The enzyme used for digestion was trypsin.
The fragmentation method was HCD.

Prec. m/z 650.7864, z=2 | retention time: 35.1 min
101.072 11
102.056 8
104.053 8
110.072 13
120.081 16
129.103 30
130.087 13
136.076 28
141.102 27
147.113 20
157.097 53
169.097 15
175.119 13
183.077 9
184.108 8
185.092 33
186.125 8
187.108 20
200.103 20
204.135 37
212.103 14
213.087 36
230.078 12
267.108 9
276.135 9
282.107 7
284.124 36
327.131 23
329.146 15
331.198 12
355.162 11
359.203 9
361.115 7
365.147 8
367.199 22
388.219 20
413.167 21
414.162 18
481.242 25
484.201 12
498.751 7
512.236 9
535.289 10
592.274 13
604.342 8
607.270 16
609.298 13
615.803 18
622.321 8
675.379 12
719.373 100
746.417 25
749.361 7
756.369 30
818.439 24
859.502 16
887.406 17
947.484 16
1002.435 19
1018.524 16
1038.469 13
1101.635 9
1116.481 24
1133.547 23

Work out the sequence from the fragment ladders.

Precursor m/z = 650.7864, charge = 2+, neutral mass = 1299.558 Da.

The y-ion series, read from the C-terminus, with a start of 19.018 (water plus a proton):
y1 147.113: +128.095 = K
y2 204.135: +57.022 = G
y3 367.199: +163.064 = Y
y4 481.242: +114.043 = N
y5 609.298: +128.056 = Q
y6 756.369: +147.071 = F
y7 887.406: +131.037 = M
y8 1002.435: +115.029 = D
y9 1116.481: +114.046 = N
Intact peptide (MH+) less the final y ion: 184.08 = a gap that may be P + S (this step gives no order)

b ladder (N-terminus first), start = proton (1.007):
b2 185.092: +184.085 = a gap that may be P + S (this step gives no order)
b4 414.162: +229.070 = a gap that may be D + N (this step gives no order)

Result: <184.085>NDMFQNYGK, incomplete where a mass is shown.

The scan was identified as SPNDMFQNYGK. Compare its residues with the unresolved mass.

- SP: calculated 184.085, observed 184.085
Whole peptide: calculated 1299.555 Da, measured 1299.558.

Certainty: very high
Fragment ions:
mz,ion
101.072,imm. Q
104.053,imm. M
120.081,imm. F
129.103,y1-H2O
130.087,y1-NH3
136.076,imm. Y
147.113,y1
157.097,a2
185.092,b2
186.125,y2-H2O
187.108,y2-NH3
204.135,y2
282.107,b3-NH3
327.131,PND internal
361.115,NDM internal
367.199,y3
414.162,b4
481.242,y4
592.274,y5-NH3
607.270,y10++
609.298,y5
756.369,y6
887.406,y7
1002.435,y8
1116.481,y9
Another precursor seems to contribute: APDAEVPSFGPSK, 2+, precursor 651.32. Ions: b2 169.097, b3 284.124, y3 331.198, b4 355.162, y4 388.219, b5 484.201, y5 535.289, y6 622.321, y7 719.373, y8 818.439, y9 947.484, y10 1018.524, y11 1133.547